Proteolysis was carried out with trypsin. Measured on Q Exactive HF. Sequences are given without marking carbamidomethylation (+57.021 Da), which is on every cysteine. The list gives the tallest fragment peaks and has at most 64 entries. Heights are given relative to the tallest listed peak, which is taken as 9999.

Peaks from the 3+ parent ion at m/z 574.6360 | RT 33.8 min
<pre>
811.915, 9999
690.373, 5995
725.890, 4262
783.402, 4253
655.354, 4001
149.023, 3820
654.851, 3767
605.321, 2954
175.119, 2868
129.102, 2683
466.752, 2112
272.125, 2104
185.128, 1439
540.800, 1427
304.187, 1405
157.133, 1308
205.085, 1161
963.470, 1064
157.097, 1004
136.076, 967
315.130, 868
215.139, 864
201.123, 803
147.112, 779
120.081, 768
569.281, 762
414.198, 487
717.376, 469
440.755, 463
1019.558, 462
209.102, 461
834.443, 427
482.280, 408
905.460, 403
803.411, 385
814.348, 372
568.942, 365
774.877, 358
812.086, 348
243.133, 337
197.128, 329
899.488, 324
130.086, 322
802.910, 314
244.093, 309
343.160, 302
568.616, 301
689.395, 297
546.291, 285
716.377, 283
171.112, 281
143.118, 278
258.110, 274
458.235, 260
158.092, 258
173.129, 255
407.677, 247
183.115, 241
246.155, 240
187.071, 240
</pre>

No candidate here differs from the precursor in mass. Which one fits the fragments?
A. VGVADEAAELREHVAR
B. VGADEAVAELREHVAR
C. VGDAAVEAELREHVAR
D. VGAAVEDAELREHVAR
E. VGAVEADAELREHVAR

Option: C; peptide: VGDAAVEAELREHVAR. b and y ions matched in the spectrum: 8 for A, 10 for B, 15 for C, 8 for D and 8 for E.

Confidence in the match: 99%
Fragment assignments: a2 129.102 | internal AV-28 143.118 | b2 157.097 | y1-17 158.092 | internal AV 171.112 | y1 175.119 | internal DA 187.071 | internal EL-28 215.139 | internal EL 243.133 | internal GDA 244.093 | y2 246.155 | internal DAA 258.110 | b3 272.125 | internal GDAA 315.130 | b4 343.160 | b5 414.198 | y7^2 440.755 | y4 482.280 | y9^2 540.800 | y10^2 605.321 | y11^2 654.851 | y11^2 M+1 655.354 | y12^2 690.373 | y13-17^2 717.376 | y13^2 725.890 | y14^2 783.402 | y15-18^2 802.910 | y15-17^2 803.411 | y15^2 811.915